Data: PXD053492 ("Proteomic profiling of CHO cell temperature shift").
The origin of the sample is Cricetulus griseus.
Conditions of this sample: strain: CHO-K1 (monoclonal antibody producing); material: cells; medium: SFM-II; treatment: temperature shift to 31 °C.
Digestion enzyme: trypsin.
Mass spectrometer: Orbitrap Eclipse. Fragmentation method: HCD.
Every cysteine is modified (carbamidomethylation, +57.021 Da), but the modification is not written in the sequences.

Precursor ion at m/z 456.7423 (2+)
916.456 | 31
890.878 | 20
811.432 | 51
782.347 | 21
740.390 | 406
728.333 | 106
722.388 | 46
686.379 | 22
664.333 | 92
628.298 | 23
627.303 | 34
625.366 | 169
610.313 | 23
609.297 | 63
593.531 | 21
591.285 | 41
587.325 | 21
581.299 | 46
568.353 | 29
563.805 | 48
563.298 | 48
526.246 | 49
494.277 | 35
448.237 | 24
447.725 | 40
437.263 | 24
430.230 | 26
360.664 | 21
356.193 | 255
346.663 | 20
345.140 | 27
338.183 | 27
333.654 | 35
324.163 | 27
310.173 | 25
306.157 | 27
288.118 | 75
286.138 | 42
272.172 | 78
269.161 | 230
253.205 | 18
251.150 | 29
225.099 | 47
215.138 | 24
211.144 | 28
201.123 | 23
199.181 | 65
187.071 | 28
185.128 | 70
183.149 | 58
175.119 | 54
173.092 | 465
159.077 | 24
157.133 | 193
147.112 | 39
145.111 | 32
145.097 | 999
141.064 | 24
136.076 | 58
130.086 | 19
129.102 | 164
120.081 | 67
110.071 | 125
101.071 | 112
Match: TADGIVSHL
P(correct): 0.99
Calculated monoisotopic mass: 911.4712 Da | Intensity explained: 58% | Bonds covered: 6 of 8 | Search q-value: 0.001 | Observed mass: 911.470 Da | Peptide ends: one end was not made by the enzyme | Order not fixed by the main ion series: I5-V6, H8-L9
Marked peaks:
916.456 | 31 [n/a]
890.878 | 20 [n/a]
811.432 | 51 [y8]
782.347 | 21 [n/a]
740.390 | 406 [y7]
728.333 | 106 [n/a]
722.388 | 46 [y7-H2O]
686.379 | 22 [n/a]
664.333 | 92 [n/a]
628.298 | 23 [n/a]
627.303 | 34 [n/a]
625.366 | 169 [y6]
610.313 | 23 [n/a]
609.297 | 63 [n/a]
593.531 | 21 [n/a]
591.285 | 41 [n/a]
587.325 | 21 [n/a]
581.299 | 46 [n/a]
568.353 | 29 [n/a]
563.805 | 48 [n/a]
563.298 | 48 [n/a]
526.246 | 49 [n/a]
494.277 | 35 [n/a]
448.237 | 24 [n/a]
447.725 | 40 [n/a]
437.263 | 24 [n/a]
430.230 | 26 [n/a]
360.664 | 21 [n/a]
356.193 | 255 [y3]
346.663 | 20 [n/a]
345.140 | 27 [b4]
338.183 | 27 [y3-H2O]
333.654 | 35 [n/a]
324.163 | 27 [n/a]
310.173 | 25 [n/a]
306.157 | 27 [n/a]
288.118 | 75 [b3]
286.138 | 42 [int. DGI]
272.172 | 78 [n/a]
269.161 | 230 [y2]
253.205 | 18 [n/a]
251.150 | 29 [y2-H2O]
225.099 | 47 [int. SH]
215.138 | 24 [n/a]
211.144 | 28 [n/a]
201.123 | 23 [n/a]
199.181 | 65 [n/a]
187.071 | 28 [int. AD]
185.128 | 70 [n/a]
183.149 | 58 [n/a]
175.119 | 54 [n/a]
173.092 | 465 [b2]
159.077 | 24 [int. AD-CO]
157.133 | 193 [n/a]
147.112 | 39 [n/a]
145.111 | 32 [n/a]
145.097 | 999 [a2]
141.064 | 24 [n/a]
136.076 | 58 [n/a]
130.086 | 19 [n/a]
129.102 | 164 [n/a]
120.081 | 67 [n/a]
110.071 | 125 [Imm-H]
101.071 | 112 [n/a]